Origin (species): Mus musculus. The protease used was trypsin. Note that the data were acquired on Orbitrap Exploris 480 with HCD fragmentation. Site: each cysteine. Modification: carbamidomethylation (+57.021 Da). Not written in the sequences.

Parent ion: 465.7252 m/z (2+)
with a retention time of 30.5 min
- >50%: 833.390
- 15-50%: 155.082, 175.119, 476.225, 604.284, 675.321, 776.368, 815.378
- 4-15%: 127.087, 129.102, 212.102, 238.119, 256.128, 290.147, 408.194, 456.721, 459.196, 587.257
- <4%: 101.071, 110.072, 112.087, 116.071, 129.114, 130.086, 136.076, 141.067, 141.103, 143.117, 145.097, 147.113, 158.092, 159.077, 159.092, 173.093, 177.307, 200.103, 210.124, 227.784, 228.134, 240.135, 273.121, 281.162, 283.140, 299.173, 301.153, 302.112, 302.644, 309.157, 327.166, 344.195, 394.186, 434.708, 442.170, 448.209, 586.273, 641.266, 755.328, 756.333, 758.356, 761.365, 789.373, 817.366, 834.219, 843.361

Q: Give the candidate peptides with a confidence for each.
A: PGTAQWDR - high, 99%

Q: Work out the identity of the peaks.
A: 101.071 imm Q | 112.087 imm R-NH3 | 127.087 a2 | 129.114 imm R | 141.067 GT-H2O internal | 145.097 TA-CO internal | 155.082 b2 | 158.092 y1-NH3 | 159.077 GT internal | 159.092 imm W | 173.093 TA internal | 175.119 y1 | 200.103 AQ internal | 228.134 a3 | 238.119 b3-H2O | 256.128 b3 | 273.121 y2-NH3 | 283.140 TAQ-H2O internal | 290.147 y2 | 299.173 a4 | 301.153 TAQ internal | 302.112 WD internal | 302.644 y4++ | 309.157 b4-H2O | 327.166 b4 | 408.194 y7-H2O++ | 456.721 precursor-H2O++ | 459.196 y3-NH3 | 476.225 y3 | 586.273 y4-H2O | 587.257 y4-NH3 | 604.284 y4 | 675.321 y5 | 756.333 b7 | 758.356 y6-H2O | 776.368 y6 | 815.378 y7-H2O | 833.390 y7